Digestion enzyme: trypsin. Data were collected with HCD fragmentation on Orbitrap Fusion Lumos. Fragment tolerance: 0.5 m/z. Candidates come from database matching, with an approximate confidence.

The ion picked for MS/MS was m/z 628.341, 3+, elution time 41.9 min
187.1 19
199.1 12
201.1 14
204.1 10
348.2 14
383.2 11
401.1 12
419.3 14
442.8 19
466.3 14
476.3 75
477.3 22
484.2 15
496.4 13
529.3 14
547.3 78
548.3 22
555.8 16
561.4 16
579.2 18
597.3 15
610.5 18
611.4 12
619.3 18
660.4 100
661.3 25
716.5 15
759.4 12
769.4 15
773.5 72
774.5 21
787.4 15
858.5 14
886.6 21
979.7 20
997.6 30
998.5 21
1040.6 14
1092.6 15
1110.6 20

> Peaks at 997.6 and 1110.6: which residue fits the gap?
The interval measures 113.0 and matches leucine or isoleucine (L/I), residue mass 113.1.

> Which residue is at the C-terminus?
Lysine (K)

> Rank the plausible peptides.
EAAETIDGPLLILAGAGSGK
Probability correct: 99%

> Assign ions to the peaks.
187.1 -> y(2)-17 | 201.1 -> b(2) | 204.1 -> y(2) | 348.2 -> y(4) | 383.2 -> b(4)-18 | 401.1 -> b(4) | 419.3 -> y(5) | 442.8 -> b(9)^2 | 476.3 -> y(6) | 477.3 -> y(6) 13C | 484.2 -> b(5)-18 | 529.3 -> y(7)-18 | 547.3 -> y(7) | 548.3 -> y(7) 13C | 555.8 -> b(11)^2 | 597.3 -> b(6)-18 | 660.4 -> y(8) | 661.3 -> y(8) 13C | 759.4 -> a(8) or b(16)-18^2 | 769.4 -> b(8)-18 | 773.5 -> y(9) | 774.5 -> y(9) 13C | 787.4 -> b(8) | 886.6 -> y(10) | 997.6 -> b(10) | 998.5 -> b(10) 13C | 1092.6 -> b(11)-18 | 1110.6 -> b(11)

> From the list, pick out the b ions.
b2, b4, b8, b9, b10 and b11.

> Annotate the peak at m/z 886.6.
The ion at m/z 886.6 is y(10), corresponding to the last 10 residues (LILAGAGSGK), charge 1+.

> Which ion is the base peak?
The identity of the m/z 660.4 peak is y(8): the last 8 residues (LAGAGSGK), charge 1+.